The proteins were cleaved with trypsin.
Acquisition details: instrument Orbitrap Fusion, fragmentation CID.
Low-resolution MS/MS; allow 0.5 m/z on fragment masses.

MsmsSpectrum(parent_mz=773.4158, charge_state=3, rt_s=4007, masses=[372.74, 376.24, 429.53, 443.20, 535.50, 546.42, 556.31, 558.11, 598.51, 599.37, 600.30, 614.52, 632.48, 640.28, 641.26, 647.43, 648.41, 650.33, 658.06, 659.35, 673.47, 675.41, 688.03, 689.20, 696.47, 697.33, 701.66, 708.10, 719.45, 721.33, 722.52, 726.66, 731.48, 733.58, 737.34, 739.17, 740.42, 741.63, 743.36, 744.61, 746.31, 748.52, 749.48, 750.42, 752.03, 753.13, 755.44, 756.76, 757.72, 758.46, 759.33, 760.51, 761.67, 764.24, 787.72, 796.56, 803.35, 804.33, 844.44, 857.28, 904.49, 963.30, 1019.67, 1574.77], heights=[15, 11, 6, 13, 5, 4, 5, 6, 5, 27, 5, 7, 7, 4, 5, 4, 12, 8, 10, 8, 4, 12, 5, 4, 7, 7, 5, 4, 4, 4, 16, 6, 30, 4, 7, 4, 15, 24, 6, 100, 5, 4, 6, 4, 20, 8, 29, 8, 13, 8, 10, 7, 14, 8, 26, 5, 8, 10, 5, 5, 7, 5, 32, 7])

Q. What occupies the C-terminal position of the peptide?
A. Lysine, K.

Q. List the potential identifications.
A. [TMT6plex]-C[Carbamidomethyl]VSVQTDPTDEIPTK[Acetyl]K[TMT6plex] (confidence 99%)

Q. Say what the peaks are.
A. 376.24 = y1 | 546.42 = y2 | 744.61 = y4 | 372.74 = y4^2+ | 429.53 = y5^2+ | 650.33 = y9^2+ | 708.10 = y10^2+ | 758.46 = y11^2+ | 675.41 = b4 | 803.35 = b5 | 904.49 = b6 | 1019.67 = b7 | 731.48 = b11^2+ | 1574.77 = b12 | 787.72 = b12^2+ | 726.66 = y4-H2O | 658.06 = b10-H2O^2+ | 722.52 = b11-H2O^2+

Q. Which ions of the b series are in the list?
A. b4, b5, b6, b7, b11 and b12.

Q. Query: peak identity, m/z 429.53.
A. m/z 429.53 is identified as y5^2+, representing the last 5 residues (IPTKK), charge 2+.